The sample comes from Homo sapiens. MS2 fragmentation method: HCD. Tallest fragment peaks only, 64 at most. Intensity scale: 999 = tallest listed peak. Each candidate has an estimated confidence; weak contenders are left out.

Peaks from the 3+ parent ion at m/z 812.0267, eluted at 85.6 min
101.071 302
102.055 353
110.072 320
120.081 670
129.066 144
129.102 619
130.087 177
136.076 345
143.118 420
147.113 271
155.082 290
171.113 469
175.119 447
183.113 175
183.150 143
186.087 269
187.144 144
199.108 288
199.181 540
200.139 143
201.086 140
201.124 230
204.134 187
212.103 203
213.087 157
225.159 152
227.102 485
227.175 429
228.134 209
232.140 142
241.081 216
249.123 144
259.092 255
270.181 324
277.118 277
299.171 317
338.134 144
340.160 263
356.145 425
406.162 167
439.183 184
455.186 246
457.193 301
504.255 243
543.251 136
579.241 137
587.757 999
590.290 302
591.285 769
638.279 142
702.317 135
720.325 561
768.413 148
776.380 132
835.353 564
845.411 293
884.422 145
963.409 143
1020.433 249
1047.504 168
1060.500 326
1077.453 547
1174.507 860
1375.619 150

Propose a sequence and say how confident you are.
GLVFEEEPEETPGGQDESSNQR - near certain, 99%

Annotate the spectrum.
587.757 y11 2+, 1174.507 y11, 591.285 y5, 120.081 F immonium, 835.353 y7, 720.325 y6, 1077.453 y10, 171.113 b2, 175.119 y1, 356.145 internal EEP, 143.118 a2, 102.055 E immonium, 270.181 b3, 101.071 Q immonium, 457.193 internal PEET, 340.160 internal PGGQ, 1020.433 y9, 455.186 internal PGGQD, 504.255 y4, 212.103 internal PGG, 406.162 internal FEE, 338.134 internal EEP-H2O, 963.409 y8, 638.279 y12 2+, 579.241 y11-NH3 2+, 702.317 y6-H2O

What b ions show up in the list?
b2 and b3.

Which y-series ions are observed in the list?
y1, y4, y5, y6, y7, y8, y9, y10, y11 and y12.